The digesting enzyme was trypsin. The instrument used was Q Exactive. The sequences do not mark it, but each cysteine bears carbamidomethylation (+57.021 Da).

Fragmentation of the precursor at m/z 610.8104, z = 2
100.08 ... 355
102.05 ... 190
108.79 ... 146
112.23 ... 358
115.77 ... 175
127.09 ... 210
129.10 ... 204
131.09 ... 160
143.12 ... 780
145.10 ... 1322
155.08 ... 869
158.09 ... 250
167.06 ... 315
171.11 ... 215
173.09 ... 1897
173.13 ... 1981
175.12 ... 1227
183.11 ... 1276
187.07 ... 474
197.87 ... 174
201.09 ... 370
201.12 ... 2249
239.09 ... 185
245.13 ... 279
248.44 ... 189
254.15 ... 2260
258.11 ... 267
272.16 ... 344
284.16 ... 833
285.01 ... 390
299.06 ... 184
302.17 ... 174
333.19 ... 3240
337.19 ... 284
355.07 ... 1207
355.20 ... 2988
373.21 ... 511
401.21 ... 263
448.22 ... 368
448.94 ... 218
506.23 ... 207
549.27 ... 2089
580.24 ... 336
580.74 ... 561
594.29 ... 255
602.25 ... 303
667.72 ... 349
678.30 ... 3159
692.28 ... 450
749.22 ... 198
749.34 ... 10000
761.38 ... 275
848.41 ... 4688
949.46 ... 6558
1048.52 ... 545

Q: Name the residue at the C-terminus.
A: Arginine, symbol R.

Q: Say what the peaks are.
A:
m/z 175.12: y1
m/z 333.19: y3
m/z 448.22: y4
m/z 549.27: y5
m/z 678.30: y6
m/z 749.34: y7
m/z 848.41: y8
m/z 949.46: y9
m/z 1048.52: y10
m/z 173.09: b2
m/z 272.16: b3
m/z 373.21: b4
m/z 158.09: y1-NH3
m/z 245.13: y2-NH3
m/z 155.08: b2-H2O
m/z 254.15: b3-H2O
m/z 355.20: b4-H2O
m/z 145.10: a2
m/z 143.12: internal-VA-CO
m/z 171.11: internal-VA
m/z 173.13: internal-TV-CO
m/z 183.11: internal-TV-H2O
m/z 187.07: internal-DA
m/z 201.09: internal-AE
m/z 201.12: internal-TV
m/z 284.16: internal-TVT-H2O
m/z 302.17: internal-TVT
m/z 102.05: imm E

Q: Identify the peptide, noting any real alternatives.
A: ATVTVAETDASR, confident, 99%

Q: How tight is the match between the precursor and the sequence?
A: Theory gives m/z 610.8095; the error is then +1.5 ppm.

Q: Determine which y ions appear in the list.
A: y1, y3, y4, y5, y6, y7, y8, y9 and y10.

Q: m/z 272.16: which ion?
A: The peak at m/z 272.16 belongs to b3, i.e. the first 3 residues (ATV), charge 1+.

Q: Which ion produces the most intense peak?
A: The peak at m/z 749.34 is assigned to y7, which represents the last 7 residues (AETDASR), charge 1+.